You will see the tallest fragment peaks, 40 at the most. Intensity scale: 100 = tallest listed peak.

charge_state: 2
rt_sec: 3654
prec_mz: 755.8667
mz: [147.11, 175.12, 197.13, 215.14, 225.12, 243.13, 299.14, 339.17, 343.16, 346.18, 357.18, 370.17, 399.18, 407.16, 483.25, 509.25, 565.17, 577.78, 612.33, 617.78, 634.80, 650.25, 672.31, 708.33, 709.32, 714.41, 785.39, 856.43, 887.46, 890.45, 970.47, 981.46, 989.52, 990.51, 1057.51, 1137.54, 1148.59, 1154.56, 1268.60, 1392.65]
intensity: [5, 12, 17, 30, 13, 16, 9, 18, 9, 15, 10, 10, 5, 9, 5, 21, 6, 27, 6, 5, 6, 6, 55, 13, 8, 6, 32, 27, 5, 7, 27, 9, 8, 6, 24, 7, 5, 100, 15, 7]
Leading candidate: ELNPSNAIYYGNR
Probability: 0.99
Modified residues: none
Molecular formula: C66H99N19O22
Precursor error: -1.6 ppm
Explained intensity: 80%
Bonds covered: 10 of 12
Protein's organism: Homo sapiens
Precursor neutral mass: 1509.719 Da
Order not shown by the fragments: E1-L2, G11-N12
Fragment annotation:
  175.12 y1
  215.14 a2
  225.12 b2-H2O
  243.13 b2
  299.14 internal NPS
  339.17 b3-H2O
  346.18 y3
  357.18 b3
  370.17 internal PSNA
  483.25 internal PSNAI
  509.25 y4
  577.78 y10^2
  634.80 y11^2
  672.31 y5
  708.33 b7-H2O
  709.32 b7-NH3
  785.39 y6
  856.43 y7
  970.47 y8
  1057.51 y9
  1137.54 y10-NH3
  1154.56 y10
  1268.60 y11

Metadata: The specimen is from Homo sapiens. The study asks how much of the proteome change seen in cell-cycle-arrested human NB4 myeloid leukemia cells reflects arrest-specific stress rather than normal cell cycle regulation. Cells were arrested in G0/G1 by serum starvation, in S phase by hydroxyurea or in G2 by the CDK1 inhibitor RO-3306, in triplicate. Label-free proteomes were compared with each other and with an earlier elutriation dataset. Sample conditions: strain: NB4; material: cells; medium: RPMI-1640; method: label-free nanoLC-MS/MS, Q Exactive, Top10 HCD. How were the ions fragmented? By HCD.